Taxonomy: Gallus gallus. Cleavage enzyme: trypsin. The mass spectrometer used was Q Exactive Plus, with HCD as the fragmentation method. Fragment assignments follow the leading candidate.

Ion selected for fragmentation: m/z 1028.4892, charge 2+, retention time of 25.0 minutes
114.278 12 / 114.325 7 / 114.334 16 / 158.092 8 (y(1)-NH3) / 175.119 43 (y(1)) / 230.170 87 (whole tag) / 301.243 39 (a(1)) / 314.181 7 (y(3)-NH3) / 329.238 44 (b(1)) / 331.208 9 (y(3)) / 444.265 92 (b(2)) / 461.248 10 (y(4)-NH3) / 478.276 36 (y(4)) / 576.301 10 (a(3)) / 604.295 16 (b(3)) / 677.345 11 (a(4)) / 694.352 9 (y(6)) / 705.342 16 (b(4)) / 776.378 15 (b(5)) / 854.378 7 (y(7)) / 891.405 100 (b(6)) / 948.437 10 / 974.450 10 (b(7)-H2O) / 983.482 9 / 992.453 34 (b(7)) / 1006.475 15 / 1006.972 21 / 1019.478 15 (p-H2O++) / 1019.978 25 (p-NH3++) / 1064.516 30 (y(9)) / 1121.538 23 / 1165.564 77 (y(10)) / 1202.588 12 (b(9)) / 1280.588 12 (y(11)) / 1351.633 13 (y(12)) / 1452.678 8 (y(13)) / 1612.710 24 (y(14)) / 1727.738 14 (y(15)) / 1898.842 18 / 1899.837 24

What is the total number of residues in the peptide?
It contains 16 residues.

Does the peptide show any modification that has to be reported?
Yes - a TMT 6/10/11-plex tag on the N-terminus, carbamidomethylation on C3 and carbamidomethylation on C10.

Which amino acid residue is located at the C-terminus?
Residue: arginine (R).

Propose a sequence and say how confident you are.
[TMT6plex]-VDC[Carbamidomethyl]TADTPLC[Carbamidomethyl]SEFGVR
How sure: 0.99

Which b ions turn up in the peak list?
b1, b2, b3, b4, b5, b6, b7 and b9.

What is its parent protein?
Thioredoxin domain-containing protein 5 (RCJMB04_24o2, Q5ZIM7), residues 101 to 116; number of other genes with the same peptide: 1.

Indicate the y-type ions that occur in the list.
y1, y3, y4, y6, y7, y9, y10, y11, y12, y13, y14 and y15.

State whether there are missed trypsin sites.
The peptide contains none.